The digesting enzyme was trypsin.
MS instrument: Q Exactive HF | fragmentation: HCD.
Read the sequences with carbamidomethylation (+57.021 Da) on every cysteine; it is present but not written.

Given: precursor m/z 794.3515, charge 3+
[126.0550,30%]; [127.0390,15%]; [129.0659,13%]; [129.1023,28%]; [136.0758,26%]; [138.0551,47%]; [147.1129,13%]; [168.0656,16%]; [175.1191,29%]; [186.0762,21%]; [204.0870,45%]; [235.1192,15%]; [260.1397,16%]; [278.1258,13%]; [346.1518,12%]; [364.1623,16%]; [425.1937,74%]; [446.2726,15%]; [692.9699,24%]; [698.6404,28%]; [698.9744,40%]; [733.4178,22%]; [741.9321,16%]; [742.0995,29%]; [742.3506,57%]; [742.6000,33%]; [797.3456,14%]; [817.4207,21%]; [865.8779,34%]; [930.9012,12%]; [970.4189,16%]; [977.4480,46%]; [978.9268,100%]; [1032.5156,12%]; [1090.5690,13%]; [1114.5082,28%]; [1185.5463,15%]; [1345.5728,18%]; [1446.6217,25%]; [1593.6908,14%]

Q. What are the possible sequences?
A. TWHPEHFTCAHCNQELGTR [99%]

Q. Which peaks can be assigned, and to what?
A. 175.12: y1 +R, 446.27: y4 +LGT, 817.42: y7 +NQE, 977.45: y8 +C, 1114.51: y9 +H, 1185.55: y10 +A, 1345.57: y11 +C, 1446.62: y12 +T, 1593.69: y13 +F, 797.35: y13^2, 865.88: y14^2 +H, 978.93: y16^2 +PE, 698.64: y17^3 +H, 425.19: b3 +TWH, 970.42: y16-NH3^2, 260.14: a2, 235.12: internal HP, 346.15: internal HPE-H2O, 364.16: internal HPE, 698.97: y17^3+i